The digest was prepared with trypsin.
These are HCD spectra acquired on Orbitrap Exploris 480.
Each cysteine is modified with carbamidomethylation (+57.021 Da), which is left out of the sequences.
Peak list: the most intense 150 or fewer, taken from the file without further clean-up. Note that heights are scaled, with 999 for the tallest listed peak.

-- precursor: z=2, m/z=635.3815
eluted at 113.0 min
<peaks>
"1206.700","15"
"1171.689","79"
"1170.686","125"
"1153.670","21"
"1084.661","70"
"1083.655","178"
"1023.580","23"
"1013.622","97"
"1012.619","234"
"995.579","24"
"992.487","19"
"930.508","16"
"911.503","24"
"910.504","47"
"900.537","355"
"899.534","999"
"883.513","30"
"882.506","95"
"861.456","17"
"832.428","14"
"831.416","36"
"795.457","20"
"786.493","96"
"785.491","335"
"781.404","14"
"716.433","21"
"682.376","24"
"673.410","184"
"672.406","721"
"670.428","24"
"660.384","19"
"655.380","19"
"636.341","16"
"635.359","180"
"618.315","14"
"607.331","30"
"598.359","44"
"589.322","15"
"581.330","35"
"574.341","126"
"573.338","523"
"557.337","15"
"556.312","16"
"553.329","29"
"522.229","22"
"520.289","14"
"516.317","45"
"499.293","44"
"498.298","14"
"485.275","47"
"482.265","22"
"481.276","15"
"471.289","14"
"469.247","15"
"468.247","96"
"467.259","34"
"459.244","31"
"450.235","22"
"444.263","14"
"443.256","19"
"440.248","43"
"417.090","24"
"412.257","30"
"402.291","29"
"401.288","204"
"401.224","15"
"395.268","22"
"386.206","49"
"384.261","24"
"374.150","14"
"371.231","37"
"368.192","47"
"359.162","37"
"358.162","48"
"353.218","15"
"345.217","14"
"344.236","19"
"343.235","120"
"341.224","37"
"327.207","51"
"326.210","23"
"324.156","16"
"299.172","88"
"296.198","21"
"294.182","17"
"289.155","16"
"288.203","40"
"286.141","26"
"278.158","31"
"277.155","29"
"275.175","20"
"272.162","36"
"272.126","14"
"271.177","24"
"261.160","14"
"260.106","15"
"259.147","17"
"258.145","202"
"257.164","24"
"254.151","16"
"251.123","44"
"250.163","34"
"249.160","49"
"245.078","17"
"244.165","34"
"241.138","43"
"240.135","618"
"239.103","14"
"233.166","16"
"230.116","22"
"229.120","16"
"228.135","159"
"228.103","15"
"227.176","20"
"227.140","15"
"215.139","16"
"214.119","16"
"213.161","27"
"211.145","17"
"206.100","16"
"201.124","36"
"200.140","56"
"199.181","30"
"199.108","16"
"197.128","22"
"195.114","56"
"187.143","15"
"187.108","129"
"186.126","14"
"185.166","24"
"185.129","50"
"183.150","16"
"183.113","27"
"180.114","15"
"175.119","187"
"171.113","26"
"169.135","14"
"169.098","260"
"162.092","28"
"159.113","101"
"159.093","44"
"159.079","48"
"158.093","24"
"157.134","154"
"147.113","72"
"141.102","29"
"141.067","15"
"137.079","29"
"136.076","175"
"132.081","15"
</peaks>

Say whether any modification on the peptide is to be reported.
No, nothing to report.

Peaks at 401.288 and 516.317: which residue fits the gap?
A difference of 115.029 is observed; it matches aspartate (D), residue mass 115.027.

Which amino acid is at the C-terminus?
Arginine [R].

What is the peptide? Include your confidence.
VSAINLVGDLLR
Confidence: 99%
Other candidates: none

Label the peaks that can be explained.
899.53 [y8], 672.41 [y6], 240.14 [b3-H2O], 573.34 [y5], 900.54 [y8 M+1], 785.49 [y7], 169.10 [b2-H2O], 1012.62 [y9], 401.29 [y3], 258.15 [b3], 175.12 [y1], 673.41 [y6 M+1], 1083.66 [y10], 228.14 [IN internal], 157.13 [AI-CO internal], 187.11 [b2], 574.34 [y5 M+1], 1170.69 [y11], 343.24 [a4], 159.11 [a2], 1013.62 [y9 M+1], 786.49 [y7 M+1], 468.25 [b5-NH3], 882.51 [y8-NH3], 299.17 [AIN internal], 1171.69 [y11 M+1], 1084.66 [y10 M+1], 200.14 [IN-CO internal], 185.13 [AI internal], 386.21 [SAIN internal], 485.28 [b5], 516.32 [y4], 499.29 [y4-NH3], 598.36 [b6], 241.14 [b3-H2O M+1], 288.20 [y2], 371.23 [b4], 201.12 [DL-CO internal], 272.16 [SAI internal], 581.33 [b6-NH3], 467.26 [b5-H2O], 412.26 [AINL internal], 199.18 [LL-CO internal], 883.51 [y8-NH3 M+1], 402.29 [y3 M+1], 213.16 [LV internal], 286.14 [GDL internal], 271.18 [y2-NH3], 384.26 [y3-NH3], 158.09 [y1-NH3], 185.17 [LV-CO internal], 1153.67 [y11-NH3], 227.18 [LL internal], 344.24 [a4 M+1], 655.38 [y6-NH3], 259.15 [b3 M+1], 556.31 [y5-NH3], 254.15 [SAI-H2O internal], 229.12 [DL internal], 353.22 [b4-H2O], 469.25 [b5-NH3 M+1], 272.13 [VGD internal]

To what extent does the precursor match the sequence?
Calculated m/z 635.3799 implies an error of +2.5 ppm.